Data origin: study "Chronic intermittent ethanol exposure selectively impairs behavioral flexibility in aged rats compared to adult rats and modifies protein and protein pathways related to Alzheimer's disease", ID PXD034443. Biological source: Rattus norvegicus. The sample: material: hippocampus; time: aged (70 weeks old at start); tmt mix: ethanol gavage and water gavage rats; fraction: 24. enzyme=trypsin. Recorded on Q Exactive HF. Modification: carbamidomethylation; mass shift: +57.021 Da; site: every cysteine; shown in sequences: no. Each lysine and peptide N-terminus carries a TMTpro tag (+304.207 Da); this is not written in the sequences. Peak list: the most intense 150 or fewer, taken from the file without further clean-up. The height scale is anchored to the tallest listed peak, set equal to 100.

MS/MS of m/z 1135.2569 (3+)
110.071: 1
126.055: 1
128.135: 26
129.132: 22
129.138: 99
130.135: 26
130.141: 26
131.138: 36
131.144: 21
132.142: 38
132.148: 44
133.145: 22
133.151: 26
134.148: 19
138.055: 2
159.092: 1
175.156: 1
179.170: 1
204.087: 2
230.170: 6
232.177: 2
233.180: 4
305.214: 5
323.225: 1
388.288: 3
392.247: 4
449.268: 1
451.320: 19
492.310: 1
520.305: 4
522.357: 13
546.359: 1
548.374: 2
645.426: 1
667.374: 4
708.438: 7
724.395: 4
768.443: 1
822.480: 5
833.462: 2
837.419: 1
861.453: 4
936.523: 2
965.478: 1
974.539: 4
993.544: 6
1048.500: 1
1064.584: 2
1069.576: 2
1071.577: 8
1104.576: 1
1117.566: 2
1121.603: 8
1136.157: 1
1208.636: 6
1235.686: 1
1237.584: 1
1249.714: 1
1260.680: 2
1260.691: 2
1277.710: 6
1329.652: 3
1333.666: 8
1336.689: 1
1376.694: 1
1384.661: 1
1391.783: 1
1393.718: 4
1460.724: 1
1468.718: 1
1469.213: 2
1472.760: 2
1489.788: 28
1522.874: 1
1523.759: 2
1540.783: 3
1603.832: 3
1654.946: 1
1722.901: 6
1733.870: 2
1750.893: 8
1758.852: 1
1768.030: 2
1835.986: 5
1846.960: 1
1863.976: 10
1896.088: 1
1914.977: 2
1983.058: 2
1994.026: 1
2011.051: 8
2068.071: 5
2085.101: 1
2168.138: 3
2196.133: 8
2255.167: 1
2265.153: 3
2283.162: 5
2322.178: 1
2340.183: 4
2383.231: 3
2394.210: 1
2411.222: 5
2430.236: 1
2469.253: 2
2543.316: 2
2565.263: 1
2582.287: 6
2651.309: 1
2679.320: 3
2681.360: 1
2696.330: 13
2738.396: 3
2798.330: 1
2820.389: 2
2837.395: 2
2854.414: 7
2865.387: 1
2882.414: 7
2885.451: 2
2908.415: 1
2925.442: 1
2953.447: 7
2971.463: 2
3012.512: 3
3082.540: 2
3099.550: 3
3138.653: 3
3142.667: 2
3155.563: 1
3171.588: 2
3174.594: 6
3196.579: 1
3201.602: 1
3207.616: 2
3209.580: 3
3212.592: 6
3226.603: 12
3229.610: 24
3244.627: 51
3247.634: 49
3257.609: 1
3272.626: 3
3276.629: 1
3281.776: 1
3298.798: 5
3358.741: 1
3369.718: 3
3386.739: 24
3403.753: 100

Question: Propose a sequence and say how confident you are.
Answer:
1. SGAFGHLFRPDNFIFGQSGAGNNWAK - 0.99

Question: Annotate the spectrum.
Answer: 3403.753 -> p | 129.138 -> tag reporter | 132.148 -> tag reporter | 132.142 -> tag reporter | 131.138 -> tag reporter | 1489.788 -> b11 | 130.135 -> tag reporter | 130.141 -> tag reporter | 133.151 -> tag reporter | 128.135 -> tag reporter | 133.145 -> tag reporter | 129.132 -> tag reporter | 131.144 -> tag reporter | 134.148 -> tag reporter | 451.320 -> y1 | 522.357 -> y2 | 2696.330 -> b23 | 1863.976 -> b14 | 2011.051 -> b15 | 1750.893 -> b13 | 1121.603 -> b8 | 2196.133 -> b17 | 2953.447 -> b25 | 708.438 -> y3 | 2854.414 -> a24 | 2882.414 -> b24 | 1722.901 -> a13 | 993.544 -> y6 | 2582.287 -> b22 | 1208.636 -> y9 | 1277.710 -> b9 | 305.214 -> tag ion | 1835.986 -> a14 | 822.480 -> y4 | 2411.222 -> b20 | 2283.162 -> b18 | 2068.071 -> b16 | 861.453 -> b6 | 2340.183 -> b19 | 667.374 -> b4 | 974.539 -> b7 | 520.305 -> b3 | 1393.718 -> y11 | 724.395 -> b5 | 392.247 -> b1 | 1540.783 -> y12 | 3012.512 -> y25 | 2383.231 -> a20 | 1603.832 -> b12 | 2679.320 -> b23-NH3 | 2265.153 -> b18-H2O | 2168.138 -> a17 | 1064.584 -> y7 | 1983.058 -> a15 | 1914.977 -> y15 | 1469.213 -> b25-NH3(2+) M+1 | 2543.316 -> y20 | 936.523 -> y5 | 1472.760 -> b11-NH3 | 1733.870 -> b13-NH3 | 833.462 -> a6 | 1260.680 -> b9-NH3 | 1523.759 -> y12-NH3 | 2865.387 -> b24-NH3 | 2430.236 -> y19 | 449.268 -> b2 | 2322.178 -> b19-H2O | 1104.576 -> y8-NH3 | 2255.167 -> a18 | 1468.718 -> b25-NH3(2+) | 2565.263 -> b22-NH3 | 1846.960 -> b14-NH3 | 1249.714 -> a9 | 492.310 -> a3 | 1376.694 -> y11-NH3 | 159.092 -> imm W | 110.071 -> imm H | 2925.442 -> a25 | 1336.689 -> y10 | 2394.210 -> b20-NH3 | 1994.026 -> b15-NH3